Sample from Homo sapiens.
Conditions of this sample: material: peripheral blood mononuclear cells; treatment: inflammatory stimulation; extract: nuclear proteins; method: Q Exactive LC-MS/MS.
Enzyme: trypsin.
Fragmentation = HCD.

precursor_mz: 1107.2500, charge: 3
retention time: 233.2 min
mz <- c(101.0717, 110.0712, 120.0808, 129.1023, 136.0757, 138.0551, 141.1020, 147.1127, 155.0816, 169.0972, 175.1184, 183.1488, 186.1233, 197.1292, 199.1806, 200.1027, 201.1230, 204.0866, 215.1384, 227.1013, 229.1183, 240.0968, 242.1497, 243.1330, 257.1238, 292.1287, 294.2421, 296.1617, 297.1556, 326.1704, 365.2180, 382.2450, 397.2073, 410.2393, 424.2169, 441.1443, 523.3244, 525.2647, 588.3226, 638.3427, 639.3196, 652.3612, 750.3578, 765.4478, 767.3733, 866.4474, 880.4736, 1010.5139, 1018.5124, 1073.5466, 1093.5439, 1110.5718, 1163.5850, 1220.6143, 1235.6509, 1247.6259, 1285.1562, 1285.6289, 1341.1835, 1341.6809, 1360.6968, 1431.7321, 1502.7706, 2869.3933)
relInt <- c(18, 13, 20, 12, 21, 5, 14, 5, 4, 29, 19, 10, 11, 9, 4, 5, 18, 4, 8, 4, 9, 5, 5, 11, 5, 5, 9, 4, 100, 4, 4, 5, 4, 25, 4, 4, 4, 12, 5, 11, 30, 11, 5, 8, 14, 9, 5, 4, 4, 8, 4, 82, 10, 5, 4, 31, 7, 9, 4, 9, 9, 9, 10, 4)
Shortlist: {"DLPAQLLELYQQGFSLAALHPFVQPTHER as its M+1 isotope": 0.65, "DLPAQLLELYQQ(+0.98)GFSLAALHPFVQPTHER": 0.20}
Species: Homo sapiens
Precursor neutral mass: 3318.728 Da (M+1 peak)
Assigned peaks for the leading candidate: y(1) +R at 175.1184, y(5) at 639.3196, y(6) +Q at 767.3733, y(7) +V at 866.4474, y(9) +PF at 1110.5718, y(10) +H at 1247.6259, y(11) +L at 1360.6968, y(12) +A at 1431.7321, y(13) +A at 1502.7706, y(20) 2+ at 1163.5850, y(23) 2+ +LEL at 1341.1835, b(2) +DL at 229.1183, b(3) +P at 326.1704, b(4) +A at 397.2073, b(5) +Q at 525.2647, b(6) +L at 638.3427, b(8) +LE at 880.4736, y(6)-NH3 at 750.3578, y(9)-NH3 at 1093.5439, y(19)-NH3 2+ at 1073.5466, a(2) at 201.1230, PA-CO internal at 141.1020, PA internal at 169.0972, AQ internal at 200.1027, LE-CO internal at 215.1384, QL internal at 242.1497, LE internal at 243.1330, QQ internal at 257.1238, YQ internal at 292.1287, PAQ internal at 297.1556, LPAQ internal at 410.2393, PAQLL internal at 523.3244, PAQLLE internal at 652.3612, Imm-Q at 101.0717, Imm-H at 110.0712, Imm-F at 120.0808, Imm-Y at 136.0757, y(23) 2+ isotope at 1341.6809